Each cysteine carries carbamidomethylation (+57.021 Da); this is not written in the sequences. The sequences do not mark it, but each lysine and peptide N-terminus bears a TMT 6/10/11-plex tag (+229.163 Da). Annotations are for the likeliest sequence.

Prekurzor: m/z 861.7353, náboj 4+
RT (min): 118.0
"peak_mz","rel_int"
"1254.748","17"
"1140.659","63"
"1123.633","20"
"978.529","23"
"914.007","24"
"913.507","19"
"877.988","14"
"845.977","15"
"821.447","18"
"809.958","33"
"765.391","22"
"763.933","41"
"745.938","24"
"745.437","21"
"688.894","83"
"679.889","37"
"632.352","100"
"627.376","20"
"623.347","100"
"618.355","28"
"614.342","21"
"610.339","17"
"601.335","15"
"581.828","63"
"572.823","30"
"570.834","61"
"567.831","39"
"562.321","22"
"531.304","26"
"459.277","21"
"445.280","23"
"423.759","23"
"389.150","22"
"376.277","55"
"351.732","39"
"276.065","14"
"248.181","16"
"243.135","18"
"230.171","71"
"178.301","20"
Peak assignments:
376.277 y1
1140.659 y8
570.834 y8^2
627.376 y9^2
763.933 y11^2
821.447 y12^2
877.988 y13^2
913.507 y14^2
351.732 b2^2
423.759 b4^2
459.277 b5^2
531.304 b7^2
581.828 b8^2
632.352 b9^2
688.894 b10^2
745.437 b11^2
809.958 b12^2
1123.633 y8-17
562.321 y8-17^2
572.823 b8-18^2
623.347 b9-18^2
679.889 b10-18^2
243.135 internal LE
276.065 internal DC
389.150 internal LDC
230.171 cleaved tag
745.938 b11^2+i
914.007 y14^2+i
First choice: KDGSASGTTLLEALDCILPPTRPTDK, 0.99
Modified residues: only the fixed ones; Elemental formula: C141[13C]12H258N35[15N]3O48S; Monoisotopic mass: 3442.8950 Da; Share of listed intensity explained: 81%; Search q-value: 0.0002; From protein: Elongation factor 1-alpha 1 (Eef1a1, P10126); Position in protein: 219-244; Organism: Mus musculus; Observed mass: 3442.912 Da

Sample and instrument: The biological material was derived from Mus musculus. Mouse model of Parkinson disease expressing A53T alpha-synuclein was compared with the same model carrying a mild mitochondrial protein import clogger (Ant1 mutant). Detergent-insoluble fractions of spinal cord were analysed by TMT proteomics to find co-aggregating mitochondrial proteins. Recorded for this sample: material: spinal cord, Triton X-100 insoluble fraction; extract: 0.5% Triton X-100 insoluble fraction. The protease used was trypsin. What were the spectra measured on? Orbitrap Fusion Lumos.